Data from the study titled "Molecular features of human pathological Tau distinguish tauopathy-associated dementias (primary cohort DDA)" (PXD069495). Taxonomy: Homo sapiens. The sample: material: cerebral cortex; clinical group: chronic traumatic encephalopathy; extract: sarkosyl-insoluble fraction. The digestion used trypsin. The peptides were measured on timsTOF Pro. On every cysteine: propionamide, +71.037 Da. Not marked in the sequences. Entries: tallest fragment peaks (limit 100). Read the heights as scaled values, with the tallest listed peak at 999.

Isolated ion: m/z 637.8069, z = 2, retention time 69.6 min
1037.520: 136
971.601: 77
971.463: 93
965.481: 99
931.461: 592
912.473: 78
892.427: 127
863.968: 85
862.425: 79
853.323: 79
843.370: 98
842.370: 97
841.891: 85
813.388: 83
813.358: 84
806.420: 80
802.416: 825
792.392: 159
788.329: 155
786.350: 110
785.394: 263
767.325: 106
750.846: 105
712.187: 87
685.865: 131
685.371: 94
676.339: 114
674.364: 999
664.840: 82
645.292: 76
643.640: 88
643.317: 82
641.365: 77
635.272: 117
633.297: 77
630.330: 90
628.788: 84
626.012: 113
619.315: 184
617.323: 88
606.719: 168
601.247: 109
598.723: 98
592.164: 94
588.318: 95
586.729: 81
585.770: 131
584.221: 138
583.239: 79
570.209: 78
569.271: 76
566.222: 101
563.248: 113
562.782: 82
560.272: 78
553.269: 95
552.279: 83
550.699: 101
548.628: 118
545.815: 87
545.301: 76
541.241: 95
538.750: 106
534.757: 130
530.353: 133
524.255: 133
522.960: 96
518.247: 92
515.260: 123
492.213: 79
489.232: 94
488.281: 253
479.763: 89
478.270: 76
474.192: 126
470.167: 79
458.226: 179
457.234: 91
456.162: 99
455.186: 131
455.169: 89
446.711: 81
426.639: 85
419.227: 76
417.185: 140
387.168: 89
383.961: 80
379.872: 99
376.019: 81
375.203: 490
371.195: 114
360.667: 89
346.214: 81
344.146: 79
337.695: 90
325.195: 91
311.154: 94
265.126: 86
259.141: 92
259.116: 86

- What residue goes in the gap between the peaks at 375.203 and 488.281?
  The spacing comes out at 113.078. That corresponds to leucine or isoleucine (L/I), residue mass 113.084.

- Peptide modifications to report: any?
  None to report.

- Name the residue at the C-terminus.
  Arginine, R.

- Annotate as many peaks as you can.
  375.203 y3 +AER | 488.281 y4 +I | 674.364 y5 +W | 802.416 y6 +Q | 931.461 y7 +E | 344.146 b3 +DDL | 601.247 b5 +EQ | 971.463 b8 +WIA | 785.394 y6-NH3 | 457.234 y7-H2O++ | 455.169 b4-H2O | 583.239 b5-H2O | 584.221 b5-NH3 | 628.788 p-H2O++ | 371.195 internal-LEQ

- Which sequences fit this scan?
  DDLEQWIAER [99%]

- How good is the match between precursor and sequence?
  Calculation gives m/z 637.8042, hence an error of +4.2 ppm.